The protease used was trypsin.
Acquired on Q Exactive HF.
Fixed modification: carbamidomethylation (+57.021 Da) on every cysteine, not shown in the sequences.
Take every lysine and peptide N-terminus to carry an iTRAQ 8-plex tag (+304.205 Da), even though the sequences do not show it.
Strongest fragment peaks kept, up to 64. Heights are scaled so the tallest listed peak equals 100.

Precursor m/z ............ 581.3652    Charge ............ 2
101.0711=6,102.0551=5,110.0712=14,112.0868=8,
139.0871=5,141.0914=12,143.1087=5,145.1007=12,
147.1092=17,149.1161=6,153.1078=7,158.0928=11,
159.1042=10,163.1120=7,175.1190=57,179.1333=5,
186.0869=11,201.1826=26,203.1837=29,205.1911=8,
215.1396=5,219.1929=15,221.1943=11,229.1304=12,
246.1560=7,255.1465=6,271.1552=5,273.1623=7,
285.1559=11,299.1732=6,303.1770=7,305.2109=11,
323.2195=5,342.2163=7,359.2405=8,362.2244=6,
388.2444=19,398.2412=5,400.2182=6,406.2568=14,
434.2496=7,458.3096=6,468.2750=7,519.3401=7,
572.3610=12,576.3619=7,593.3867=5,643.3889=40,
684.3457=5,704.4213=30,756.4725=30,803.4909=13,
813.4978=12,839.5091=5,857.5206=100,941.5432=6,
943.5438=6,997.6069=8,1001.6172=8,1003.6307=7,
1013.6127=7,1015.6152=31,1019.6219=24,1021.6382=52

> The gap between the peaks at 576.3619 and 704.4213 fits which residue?
The distance between the peaks is 128.0594, which fits the residue mass of glutamine (Q), 128.0586.

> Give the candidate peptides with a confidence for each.
TIGQVLAR (99%)

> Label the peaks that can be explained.
101.0711: Imm-Q; 112.0868: Imm-R-NH3; 158.0928: y1-NH3+; 175.1190: y1+; 229.1304: y2-NH3+; 246.1560: y2+; 285.1559: internal GQV; 299.1732: internal IGQ; 305.2109: whole tag; 342.2163: y3-NH3+; 359.2405: y3+; 398.2412: internal IGQV; 406.2568: b1+; 458.3096: y4+; 519.3401: b2+; 572.3610: prec-H2O++; 576.3619: b3+; 643.3889: y6+; 704.4213: b4+; 756.4725: y7+; 803.4909: b5+

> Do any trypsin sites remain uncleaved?
It has none.

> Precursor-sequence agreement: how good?
Calculated m/z 581.3665 implies an error of -2.2 ppm.

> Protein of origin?
non-specific serine/threonine protein kinase (A0A452E927), residues 145 to 152; number of other genes with the same peptide: 2.